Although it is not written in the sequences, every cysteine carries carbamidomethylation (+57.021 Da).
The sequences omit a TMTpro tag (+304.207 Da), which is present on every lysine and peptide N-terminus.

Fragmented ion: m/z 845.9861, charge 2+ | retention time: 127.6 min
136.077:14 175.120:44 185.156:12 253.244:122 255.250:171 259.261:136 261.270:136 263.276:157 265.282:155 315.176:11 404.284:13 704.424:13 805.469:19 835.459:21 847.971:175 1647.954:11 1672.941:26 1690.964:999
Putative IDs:
1) VDGEALSTLVLNR, 60%
2) other, 40%
Observed mass: 1689.958 Da
Interpreted peaks:
175.12 → y1+
404.28 → b1+
1690.96 → precursor+

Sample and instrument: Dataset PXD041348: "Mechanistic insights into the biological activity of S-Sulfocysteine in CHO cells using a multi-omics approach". Organism of origin: Cricetulus griseus. Conditions of this sample: run type: fraction series; strain: CHO-K1 GS; material: cells; extract: tryptic peptides, high pH reversed-phase fraction; fraction: fraction 3. Peptides were generated by digestion with trypsin. Spectra were acquired on timsTOF Pro.